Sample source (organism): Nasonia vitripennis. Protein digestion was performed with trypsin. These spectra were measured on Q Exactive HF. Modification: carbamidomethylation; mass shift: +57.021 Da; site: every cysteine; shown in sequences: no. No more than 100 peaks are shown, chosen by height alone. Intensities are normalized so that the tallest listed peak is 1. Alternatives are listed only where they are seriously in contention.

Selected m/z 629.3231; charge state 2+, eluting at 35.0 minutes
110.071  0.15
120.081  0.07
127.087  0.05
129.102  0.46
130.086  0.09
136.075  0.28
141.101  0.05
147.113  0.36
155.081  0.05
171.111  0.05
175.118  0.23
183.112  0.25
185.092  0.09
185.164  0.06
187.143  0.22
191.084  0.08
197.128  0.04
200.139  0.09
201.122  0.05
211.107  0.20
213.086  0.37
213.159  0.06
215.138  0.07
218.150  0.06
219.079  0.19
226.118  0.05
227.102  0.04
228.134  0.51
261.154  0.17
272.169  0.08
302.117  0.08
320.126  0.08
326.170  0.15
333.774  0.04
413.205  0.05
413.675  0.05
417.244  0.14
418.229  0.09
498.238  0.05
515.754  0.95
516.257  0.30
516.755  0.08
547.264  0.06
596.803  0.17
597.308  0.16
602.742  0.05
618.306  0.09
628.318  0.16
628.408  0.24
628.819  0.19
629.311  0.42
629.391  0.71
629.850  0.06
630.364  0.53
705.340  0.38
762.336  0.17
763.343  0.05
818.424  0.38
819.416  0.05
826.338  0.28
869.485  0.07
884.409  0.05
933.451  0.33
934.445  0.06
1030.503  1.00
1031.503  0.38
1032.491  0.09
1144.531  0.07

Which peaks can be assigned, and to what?
147.113 = y1 +K, 218.150 = y2 +A, 418.229 = y4 +EA, 618.306 = y6 +AE, 705.340 = y7 +S, 818.424 = y8 +L, 933.451 = y9 +D, 1030.503 = y10 +P, 515.754 = y10^2, 228.134 = b2 +IN, 129.102 = y1-18, 130.086 = y1-17, 201.122 = y2-17, 211.107 = b2-17, 200.139 = a2, 185.092 = internal-PD-28, 213.086 = internal-PD, 326.170 = internal-PDL, 413.205 = internal-PDLS, 516.257 = y10^2 iso1, 516.755 = y10^2 iso2, 1031.503 = y10 iso1

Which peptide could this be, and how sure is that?
INPDLSAEEAAK - 0.99

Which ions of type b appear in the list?
b2.

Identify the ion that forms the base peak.
That's y10 at m/z 1030.503, in other words the last 10 residues (PDLSAEEAAK), charge 1+.